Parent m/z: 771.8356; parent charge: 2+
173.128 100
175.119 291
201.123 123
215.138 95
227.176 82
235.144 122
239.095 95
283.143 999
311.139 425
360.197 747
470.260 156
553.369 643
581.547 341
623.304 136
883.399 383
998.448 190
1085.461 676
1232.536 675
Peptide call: YFFSDNFFDGQR 99%
Modifications: none
Chemical formula: C73H91N17O21
Calculated mass: 1541.6575 Da
Explained intensity: 70%
Backbone bonds with an ion: 6 of 11
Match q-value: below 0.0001
From protein: Protein salvador homolog 1 (Sav1, Q8VEB2)
Residues: 134-145
Species: Mus musculus
Measured neutral mass: 1541.657 Da
Order not fixed by the main ion series: Y1-F2, N6-D9, G10-Q11
Identified fragments:
173.128 100 none
175.119 291 y1
201.123 123 none
215.138 95 none
227.176 82 none
235.144 122 none
239.095 95 none
283.143 999 a2
311.139 425 b2
360.197 747 y3
470.260 156 none
553.369 643 none
581.547 341 none
623.304 136 none
883.399 383 y7
998.448 190 y8
1085.461 676 y9
1232.536 675 y10

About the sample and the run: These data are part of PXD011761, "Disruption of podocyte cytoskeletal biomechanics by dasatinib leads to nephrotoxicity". Species: Mus musculus. The study asks how the kinase inhibitor dasatinib injures kidney podocytes and causes glomerular toxicity. Differentiated, conditionally immortalized mouse podocytes were treated for 1 h with 2 µM dasatinib or DMSO vehicle (3 replicates each). Tyrosine-phosphorylated proteins were enriched and quantified by label-free spectral counting. Experimental condition: strain: conditionally immortalized mouse podocyte line; material: differentiated podocytes (cultured cells); treatment: dasatinib; dose: 2 µM; time: 1 h treatment; extract: phosphotyrosine immunoprecipitation, in-gel trypsin digest. The enzyme used for digestion was trypsin. Data acquired on Q Exactive.